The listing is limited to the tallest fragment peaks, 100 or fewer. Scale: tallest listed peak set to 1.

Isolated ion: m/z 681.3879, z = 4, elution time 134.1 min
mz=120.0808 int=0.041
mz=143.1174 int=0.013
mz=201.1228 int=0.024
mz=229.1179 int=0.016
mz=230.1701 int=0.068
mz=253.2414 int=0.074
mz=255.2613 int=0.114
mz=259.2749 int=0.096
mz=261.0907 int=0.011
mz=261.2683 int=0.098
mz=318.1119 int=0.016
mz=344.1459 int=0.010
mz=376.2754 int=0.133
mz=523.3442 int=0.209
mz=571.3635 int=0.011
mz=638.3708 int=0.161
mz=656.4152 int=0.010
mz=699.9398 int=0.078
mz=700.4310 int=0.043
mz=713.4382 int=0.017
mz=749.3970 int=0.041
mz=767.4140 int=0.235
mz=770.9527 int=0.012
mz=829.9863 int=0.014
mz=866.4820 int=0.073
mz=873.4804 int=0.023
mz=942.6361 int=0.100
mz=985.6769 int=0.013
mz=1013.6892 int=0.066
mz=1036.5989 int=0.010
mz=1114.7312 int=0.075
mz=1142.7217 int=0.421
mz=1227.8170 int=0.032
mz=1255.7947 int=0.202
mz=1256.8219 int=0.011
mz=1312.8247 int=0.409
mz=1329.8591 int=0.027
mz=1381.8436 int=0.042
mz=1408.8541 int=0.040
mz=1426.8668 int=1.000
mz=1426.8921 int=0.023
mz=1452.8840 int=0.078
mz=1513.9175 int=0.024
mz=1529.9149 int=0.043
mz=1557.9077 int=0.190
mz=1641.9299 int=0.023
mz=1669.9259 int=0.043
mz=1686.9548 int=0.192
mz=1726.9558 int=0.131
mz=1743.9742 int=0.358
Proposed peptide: [+229.1629]-LK[+229.1629]LEAELGNMQ[+0.9840]GLVEDFK[+229.1629] [95%]
Calculated monoisotopic mass: 2721.5231 Da
Matched intensity: 82%
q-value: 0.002
Observed mass: 2721.522 Da
Matched peaks: 1426.8668 b9 | 1142.7217 b6 | 1312.8247 b8 | 1743.9742 b12 | 767.4140 y4 | 523.3442 y2 | 1255.7947 b7 | 1686.9548 b11 | 1557.9077 b10 | 638.3708 y3 | 376.2754 y1 | 1726.9558 b12-NH3 | 942.6361 b4 | 1114.7312 a6 | 866.4820 y5 | 230.1701 cleaved tag | 1529.9149 a10 | 1669.9259 b11-NH3 | 120.0808 immonium F | 749.3970 y4-H2O | 1408.8541 b9-H2O | 201.1228 int. VE-CO | 229.1179 int. VE | 318.1119 int. MQ[+0.9840]G | 261.0907 int. MQ[+0.9840] | 344.1459 int. VED

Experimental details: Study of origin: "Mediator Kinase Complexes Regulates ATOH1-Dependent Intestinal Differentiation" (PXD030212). Organism: Mus musculus. Experimental condition: material: small intestinal organoids. Digestion protease: trypsin. The mass spectrometer was Orbitrap Exploris 480.